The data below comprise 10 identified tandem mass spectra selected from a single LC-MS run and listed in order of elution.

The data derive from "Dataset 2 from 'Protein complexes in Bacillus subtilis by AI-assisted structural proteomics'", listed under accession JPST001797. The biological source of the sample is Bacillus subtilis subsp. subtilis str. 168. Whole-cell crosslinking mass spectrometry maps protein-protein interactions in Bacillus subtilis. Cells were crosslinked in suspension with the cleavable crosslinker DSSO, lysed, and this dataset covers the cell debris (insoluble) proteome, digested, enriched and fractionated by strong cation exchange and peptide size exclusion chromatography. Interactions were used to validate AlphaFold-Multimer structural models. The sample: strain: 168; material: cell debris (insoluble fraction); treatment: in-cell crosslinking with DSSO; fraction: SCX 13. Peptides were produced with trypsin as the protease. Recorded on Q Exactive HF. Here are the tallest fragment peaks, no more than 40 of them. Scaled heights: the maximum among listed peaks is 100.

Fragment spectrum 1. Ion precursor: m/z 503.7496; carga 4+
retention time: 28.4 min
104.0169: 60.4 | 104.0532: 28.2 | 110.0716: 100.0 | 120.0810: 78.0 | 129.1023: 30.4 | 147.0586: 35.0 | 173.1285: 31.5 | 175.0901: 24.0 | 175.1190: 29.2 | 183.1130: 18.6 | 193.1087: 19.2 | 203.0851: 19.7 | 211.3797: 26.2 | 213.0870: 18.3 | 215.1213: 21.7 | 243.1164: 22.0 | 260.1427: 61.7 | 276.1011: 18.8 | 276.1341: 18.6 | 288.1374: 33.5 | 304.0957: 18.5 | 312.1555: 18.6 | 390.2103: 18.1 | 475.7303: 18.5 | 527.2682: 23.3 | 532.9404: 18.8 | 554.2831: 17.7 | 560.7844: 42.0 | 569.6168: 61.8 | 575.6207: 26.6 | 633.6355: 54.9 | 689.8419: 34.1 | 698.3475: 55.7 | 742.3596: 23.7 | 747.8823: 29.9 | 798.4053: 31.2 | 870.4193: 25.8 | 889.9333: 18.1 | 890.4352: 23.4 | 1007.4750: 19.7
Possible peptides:
#1 LC[+71.0371]ETVFQLHQSQHQSR, 0.90
Fragment assignments: y1 175.1190; y3 390.2103; y4 527.2682; y6 742.3596; y7 870.4193; y8 1007.4750; y9++ 560.7844; y11++ 698.3475; y12++ 747.8823; y13++ 798.4053; y14+++ 575.6207; y15+++ 633.6355; b2 288.1374; a2 260.1427; C[+71.0371]E-CO internal 276.1011; FQ internal 276.1341; C[+71.0371]E internal 304.0957; immonium H 110.0716; immonium F 120.0810

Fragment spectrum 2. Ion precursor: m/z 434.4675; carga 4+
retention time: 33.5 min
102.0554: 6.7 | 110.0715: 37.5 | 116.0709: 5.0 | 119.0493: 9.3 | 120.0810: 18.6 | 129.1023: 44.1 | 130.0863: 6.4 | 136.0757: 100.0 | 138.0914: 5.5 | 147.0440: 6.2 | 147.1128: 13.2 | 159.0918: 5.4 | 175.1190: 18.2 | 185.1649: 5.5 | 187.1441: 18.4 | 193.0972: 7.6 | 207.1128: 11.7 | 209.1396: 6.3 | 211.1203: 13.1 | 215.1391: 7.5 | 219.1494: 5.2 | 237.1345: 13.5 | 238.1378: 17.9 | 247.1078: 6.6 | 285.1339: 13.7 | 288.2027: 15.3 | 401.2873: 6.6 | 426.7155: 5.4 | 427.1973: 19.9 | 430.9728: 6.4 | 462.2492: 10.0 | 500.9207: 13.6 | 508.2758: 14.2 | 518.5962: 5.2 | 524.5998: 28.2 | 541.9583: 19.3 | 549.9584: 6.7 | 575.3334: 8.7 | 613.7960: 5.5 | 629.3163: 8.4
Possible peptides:
#1 YADKTEEVSHLIC[+71.0371]R, 0.90
Fragment assignments: y1 175.1190; y3 462.2492; y4 575.3334; y5+++ 238.1378; y10++ 629.3163; y12+++ 500.9207; y13+++ 524.5998; a2 207.1128; immonium E 102.0554; immonium H 110.0715; immonium Y 136.0757

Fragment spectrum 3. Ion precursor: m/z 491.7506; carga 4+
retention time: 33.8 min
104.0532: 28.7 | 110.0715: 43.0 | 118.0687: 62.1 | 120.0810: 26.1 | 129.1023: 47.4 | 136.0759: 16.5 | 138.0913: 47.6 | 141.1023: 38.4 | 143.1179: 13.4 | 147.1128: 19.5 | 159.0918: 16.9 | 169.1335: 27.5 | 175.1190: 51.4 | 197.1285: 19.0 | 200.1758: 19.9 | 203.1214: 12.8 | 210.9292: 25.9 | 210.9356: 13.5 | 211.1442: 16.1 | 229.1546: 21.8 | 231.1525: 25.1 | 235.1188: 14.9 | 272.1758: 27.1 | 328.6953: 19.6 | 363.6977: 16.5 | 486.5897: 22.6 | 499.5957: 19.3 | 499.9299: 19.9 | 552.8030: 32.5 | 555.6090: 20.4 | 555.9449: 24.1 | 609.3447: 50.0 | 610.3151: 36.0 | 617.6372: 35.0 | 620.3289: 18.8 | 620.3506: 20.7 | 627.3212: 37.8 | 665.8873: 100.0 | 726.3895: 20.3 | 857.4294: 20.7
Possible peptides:
#1 IWLHSQDGAVMVAGHTNK, 0.90
Fragment assignments: y1 147.1128; y6 627.3212; y7 726.3895; y7++ 363.6977; y8 857.4294; y16+++ 555.6090; y17+++ 617.6372; y1-H2O 129.1023; a2 272.1758; immonium M 104.0532; immonium H 110.0715; immonium W 159.0918; y16+++ isotope 555.9449

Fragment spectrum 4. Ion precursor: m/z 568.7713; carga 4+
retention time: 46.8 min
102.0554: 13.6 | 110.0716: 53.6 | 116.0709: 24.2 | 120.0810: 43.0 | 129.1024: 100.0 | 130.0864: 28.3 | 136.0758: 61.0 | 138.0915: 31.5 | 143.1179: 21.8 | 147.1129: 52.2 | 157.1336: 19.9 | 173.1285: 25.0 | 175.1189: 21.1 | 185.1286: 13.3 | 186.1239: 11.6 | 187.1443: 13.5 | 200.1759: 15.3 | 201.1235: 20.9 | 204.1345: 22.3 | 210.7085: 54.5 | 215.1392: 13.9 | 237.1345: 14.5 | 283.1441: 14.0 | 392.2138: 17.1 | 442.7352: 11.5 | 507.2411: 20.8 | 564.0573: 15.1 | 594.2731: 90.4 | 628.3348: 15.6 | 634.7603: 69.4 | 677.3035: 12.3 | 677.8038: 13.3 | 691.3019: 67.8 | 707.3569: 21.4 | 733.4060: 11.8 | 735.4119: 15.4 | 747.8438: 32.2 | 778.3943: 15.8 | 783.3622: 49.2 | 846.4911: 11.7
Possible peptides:
#1 YFYHYNAHGDIIAISDSTGK, 0.90
Fragment assignments: y1 147.1129; y2 204.1345; y4 392.2138; y5 507.2411; y6 594.2731; y7 707.3569; y8 778.3943; b10++ 634.7603; b11++ 691.3019; b12++ 747.8438; b13++ 783.3622; y1-H2O 129.1024; y1-NH3 130.0864; y2-H2O 186.1239; a2 283.1441; IA-CO internal 157.1336; IS-CO internal 173.1285; IA internal 185.1286; IS internal 201.1235; immonium H 110.0716; immonium F 120.0810; immonium Y 136.0758

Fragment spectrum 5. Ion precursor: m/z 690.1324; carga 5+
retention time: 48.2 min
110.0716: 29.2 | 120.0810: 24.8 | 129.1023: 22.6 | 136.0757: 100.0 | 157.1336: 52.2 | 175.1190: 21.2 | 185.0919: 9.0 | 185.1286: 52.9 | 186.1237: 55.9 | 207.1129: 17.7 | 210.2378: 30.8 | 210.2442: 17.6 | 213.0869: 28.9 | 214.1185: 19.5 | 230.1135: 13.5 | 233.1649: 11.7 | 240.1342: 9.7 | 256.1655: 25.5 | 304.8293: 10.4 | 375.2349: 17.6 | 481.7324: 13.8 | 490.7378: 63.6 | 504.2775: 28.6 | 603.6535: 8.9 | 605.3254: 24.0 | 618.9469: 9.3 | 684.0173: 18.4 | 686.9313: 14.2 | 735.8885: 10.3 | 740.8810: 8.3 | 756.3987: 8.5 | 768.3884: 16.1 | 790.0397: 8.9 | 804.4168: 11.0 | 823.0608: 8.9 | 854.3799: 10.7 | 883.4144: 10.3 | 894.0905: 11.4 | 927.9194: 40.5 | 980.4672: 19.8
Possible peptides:
#1 ALAYGEQTNIPHHM[Oxidation]VKPYDGEVPDYTESLR, 0.90
Fragment assignments: y1 175.1190; y3 375.2349; y4 504.2775; y5 605.3254; y6 768.3884; y7 883.4144; y8 980.4672; y8++ 490.7378; b2 185.1286; b3 256.1655; b21+++ 790.0397; b22+++ 823.0608; y8-H2O++ 481.7324; a2 157.1336; PD-CO internal 185.0919; PD internal 213.0869; QT internal 230.1135; immonium H 110.0716; immonium Y 136.0757

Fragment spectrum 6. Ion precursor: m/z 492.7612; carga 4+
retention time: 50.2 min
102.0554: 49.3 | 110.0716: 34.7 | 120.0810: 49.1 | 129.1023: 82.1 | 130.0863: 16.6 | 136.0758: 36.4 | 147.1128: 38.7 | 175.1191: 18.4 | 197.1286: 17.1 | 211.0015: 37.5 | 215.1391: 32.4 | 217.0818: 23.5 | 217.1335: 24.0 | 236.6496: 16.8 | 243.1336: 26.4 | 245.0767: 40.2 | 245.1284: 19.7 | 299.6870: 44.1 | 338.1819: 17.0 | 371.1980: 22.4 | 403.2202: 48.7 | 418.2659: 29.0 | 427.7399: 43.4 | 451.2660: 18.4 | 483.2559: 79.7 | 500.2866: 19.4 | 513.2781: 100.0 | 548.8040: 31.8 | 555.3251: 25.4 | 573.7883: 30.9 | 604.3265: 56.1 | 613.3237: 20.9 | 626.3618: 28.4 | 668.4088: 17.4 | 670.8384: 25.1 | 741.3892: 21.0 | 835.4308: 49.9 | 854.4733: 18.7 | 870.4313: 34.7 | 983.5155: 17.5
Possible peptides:
#1 EKFIENPFKPGETLYR, 0.90
Fragment assignments: y1 175.1191; y2 338.1819; y3 451.2660; y7 835.4308; y10++ 604.3265; y10+++ 403.2202; b4-H2O 500.2866; a1 102.0554; immonium F 120.0810; immonium Y 136.0758

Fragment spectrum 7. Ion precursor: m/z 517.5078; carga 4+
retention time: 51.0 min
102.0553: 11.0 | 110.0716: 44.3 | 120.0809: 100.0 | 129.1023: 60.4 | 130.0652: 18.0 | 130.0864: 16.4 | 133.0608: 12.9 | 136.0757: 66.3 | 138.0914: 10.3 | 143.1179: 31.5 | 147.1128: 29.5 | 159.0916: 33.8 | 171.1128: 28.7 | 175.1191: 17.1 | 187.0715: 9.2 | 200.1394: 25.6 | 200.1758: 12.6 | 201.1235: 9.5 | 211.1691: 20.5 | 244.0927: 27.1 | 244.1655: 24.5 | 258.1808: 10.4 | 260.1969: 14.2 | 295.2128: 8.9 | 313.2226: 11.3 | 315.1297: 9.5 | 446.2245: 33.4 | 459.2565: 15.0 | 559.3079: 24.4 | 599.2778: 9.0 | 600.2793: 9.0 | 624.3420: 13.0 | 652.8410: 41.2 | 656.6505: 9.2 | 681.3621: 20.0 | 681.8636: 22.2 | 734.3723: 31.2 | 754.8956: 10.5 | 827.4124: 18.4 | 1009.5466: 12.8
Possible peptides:
#1 VADQWYGTHPHTDWIIK, 0.99
Fragment assignments: y1 147.1128; y2 260.1969; y8 1009.5466; y11++ 652.8410; y12++ 734.3723; y13++ 827.4124; y14++++ 446.2245; y16+++ 656.6505; b2 171.1128; b5 600.2793; y1-H2O 129.1023; y1-NH3 130.0864; a2 143.1179; AD internal 187.0715; DQ internal 244.0927; ADQ internal 315.1297; immonium H 110.0716; immonium Y 136.0757; immonium W 159.0916

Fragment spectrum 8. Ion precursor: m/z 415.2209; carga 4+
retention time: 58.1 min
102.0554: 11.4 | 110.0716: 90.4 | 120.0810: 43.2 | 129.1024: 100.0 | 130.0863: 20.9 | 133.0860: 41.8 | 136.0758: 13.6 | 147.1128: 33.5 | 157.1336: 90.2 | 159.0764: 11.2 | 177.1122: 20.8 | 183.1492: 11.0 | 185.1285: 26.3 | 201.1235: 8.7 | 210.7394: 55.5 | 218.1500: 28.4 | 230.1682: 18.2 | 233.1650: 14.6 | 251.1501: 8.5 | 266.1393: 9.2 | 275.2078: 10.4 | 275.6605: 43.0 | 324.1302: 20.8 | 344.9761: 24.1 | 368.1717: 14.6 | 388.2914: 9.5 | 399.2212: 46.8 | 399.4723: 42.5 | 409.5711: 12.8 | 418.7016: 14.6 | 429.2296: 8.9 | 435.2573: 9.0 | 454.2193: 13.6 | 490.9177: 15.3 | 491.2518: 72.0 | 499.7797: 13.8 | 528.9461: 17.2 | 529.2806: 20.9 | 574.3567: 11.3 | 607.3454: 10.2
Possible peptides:
#1 M[Oxidation]FHPIEEALDALKK, 0.90
Fragment assignments: y1 147.1128; y2 275.2078; y3 388.2914; y4++ 230.1682; y5 574.3567; y11+++ 409.5711; y1-H2O 129.1024; y1-NH3 130.0863; y8-H2O++ 435.2573; y9-H2O++ 499.7797; b3-CH4SO 368.1717; prec-CH4SO++++ 399.2212; immonium E 102.0554; immonium H 110.0716; immonium F 120.0810; prec-CH4SO++++ isotope 399.4723

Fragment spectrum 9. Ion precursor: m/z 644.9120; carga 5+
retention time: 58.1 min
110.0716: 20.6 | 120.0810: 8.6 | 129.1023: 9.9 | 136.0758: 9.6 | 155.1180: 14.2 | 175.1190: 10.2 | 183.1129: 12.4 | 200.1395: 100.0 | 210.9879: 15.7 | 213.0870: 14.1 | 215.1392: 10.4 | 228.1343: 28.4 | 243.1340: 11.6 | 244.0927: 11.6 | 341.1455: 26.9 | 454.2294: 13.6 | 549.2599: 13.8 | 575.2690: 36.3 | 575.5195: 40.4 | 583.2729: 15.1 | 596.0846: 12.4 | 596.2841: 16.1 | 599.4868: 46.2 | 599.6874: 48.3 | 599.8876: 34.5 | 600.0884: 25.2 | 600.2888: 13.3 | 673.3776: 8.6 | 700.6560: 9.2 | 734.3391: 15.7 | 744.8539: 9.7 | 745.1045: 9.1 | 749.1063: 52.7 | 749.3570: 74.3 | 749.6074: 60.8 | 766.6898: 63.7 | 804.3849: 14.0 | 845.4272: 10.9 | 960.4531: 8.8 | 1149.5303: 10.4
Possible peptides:
#1 NLPDQLELPTDYSRPAEPSHDGDTIHFR, 0.90
Fragment assignments: y1 175.1190; y5 673.3776; y7 845.4272; y8 960.4531; y9++ 549.2599; y18+++ 700.6560; y19+++ 734.3391; y20++ 1149.5303; y20+++ 766.6898; y21+++ 804.3849; y26^5 599.4868; b2 228.1343; a2 200.1395; PDQ internal 341.1455; LPDQ internal 454.2294; PDQLE internal 583.2729; immonium H 110.0716; immonium F 120.0810; immonium Y 136.0758; y26^5 isotope 599.6874; y26^5 2nd isotope 599.8876; y26^5 3rd isotope 600.0884

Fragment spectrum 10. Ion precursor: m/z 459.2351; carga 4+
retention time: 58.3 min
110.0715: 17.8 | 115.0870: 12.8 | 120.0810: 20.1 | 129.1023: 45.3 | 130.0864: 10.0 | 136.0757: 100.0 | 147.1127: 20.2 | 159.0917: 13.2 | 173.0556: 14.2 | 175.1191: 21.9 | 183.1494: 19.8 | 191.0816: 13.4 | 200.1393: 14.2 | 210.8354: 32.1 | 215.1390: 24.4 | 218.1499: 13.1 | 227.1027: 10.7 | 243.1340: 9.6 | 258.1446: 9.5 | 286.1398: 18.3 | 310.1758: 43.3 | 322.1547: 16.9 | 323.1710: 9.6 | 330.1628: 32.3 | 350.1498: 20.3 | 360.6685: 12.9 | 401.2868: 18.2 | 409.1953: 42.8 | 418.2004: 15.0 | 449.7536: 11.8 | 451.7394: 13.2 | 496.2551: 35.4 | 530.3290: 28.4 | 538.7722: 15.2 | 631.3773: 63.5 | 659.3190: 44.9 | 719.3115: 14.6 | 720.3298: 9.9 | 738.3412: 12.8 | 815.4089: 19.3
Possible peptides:
#1 DGSLHVEPIAGVYWYK, 0.99
Fragment assignments: y1 147.1127; y2 310.1758; y3 496.2551; y4 659.3190; y4++ 330.1628; y6 815.4089; b2 173.0556; b7 738.3412; b8++ 418.2004; b11++ 538.7722; y1-H2O 129.1023; y1-NH3 130.0864; b7-H2O 720.3298; b7-H2O++ 360.6685; b8-H2O++ 409.1953; EP internal 227.1027; GSL internal 258.1446; YW-CO internal 322.1547; YW internal 350.1498; immonium H 110.0715; immonium Y 136.0757; immonium W 159.0917